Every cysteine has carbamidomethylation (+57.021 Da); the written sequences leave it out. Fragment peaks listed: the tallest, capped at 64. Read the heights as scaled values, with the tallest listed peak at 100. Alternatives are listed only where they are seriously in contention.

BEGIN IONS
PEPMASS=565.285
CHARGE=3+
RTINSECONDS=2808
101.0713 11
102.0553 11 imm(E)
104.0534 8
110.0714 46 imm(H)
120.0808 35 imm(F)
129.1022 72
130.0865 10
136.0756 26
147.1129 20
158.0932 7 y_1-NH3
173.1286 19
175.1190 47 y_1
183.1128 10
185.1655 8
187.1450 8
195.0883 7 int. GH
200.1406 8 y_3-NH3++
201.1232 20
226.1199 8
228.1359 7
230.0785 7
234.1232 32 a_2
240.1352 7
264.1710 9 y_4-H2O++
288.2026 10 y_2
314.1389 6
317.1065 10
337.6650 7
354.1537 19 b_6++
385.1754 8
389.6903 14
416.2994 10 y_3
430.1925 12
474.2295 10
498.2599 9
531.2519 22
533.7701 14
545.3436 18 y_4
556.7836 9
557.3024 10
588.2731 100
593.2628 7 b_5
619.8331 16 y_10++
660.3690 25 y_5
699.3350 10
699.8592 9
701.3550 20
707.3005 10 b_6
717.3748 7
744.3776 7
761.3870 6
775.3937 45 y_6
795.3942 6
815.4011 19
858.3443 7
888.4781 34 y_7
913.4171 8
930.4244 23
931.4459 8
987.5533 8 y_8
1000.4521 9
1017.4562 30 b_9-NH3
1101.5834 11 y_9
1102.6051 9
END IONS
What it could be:
1) NFGHHNVLDDEKLR: almost certain
Mods: none
Theoretical neutral mass: 1692.8332 Da
Protein: Glutaredoxin-related protein 5, mitochondrial (DPMN_088325, A0A9D4QWE7)

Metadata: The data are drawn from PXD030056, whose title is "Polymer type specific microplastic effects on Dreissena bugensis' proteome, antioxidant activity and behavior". The material is from Dreissena rostriformis bugensis. Conditions of this sample: material: digestive gland. Digested with trypsin. Data were collected on Q Exactive HF-X.